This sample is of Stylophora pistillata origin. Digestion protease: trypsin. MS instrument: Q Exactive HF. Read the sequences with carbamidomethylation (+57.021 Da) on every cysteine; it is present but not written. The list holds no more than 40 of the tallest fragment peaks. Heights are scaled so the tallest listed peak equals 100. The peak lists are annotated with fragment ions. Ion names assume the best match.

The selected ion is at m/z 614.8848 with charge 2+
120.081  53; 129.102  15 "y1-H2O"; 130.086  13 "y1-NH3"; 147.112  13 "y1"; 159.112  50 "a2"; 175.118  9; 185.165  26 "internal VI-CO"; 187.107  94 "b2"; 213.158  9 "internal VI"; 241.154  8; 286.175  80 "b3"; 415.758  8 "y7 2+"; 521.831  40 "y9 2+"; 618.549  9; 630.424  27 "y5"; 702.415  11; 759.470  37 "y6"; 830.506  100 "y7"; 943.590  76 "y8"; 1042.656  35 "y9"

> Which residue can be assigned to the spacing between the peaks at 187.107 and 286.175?
The distance between the peaks is 99.068, which fits the residue mass of valine (V), 99.068.

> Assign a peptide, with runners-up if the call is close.
1) SVVIAETIIRK (0.99)

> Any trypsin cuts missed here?
1 skipped, after R10.

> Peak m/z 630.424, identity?
m/z 630.424 is labelled y5, which refers to the last 5 residues (TIIRK), charge 1+.

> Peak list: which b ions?
b2 and b3.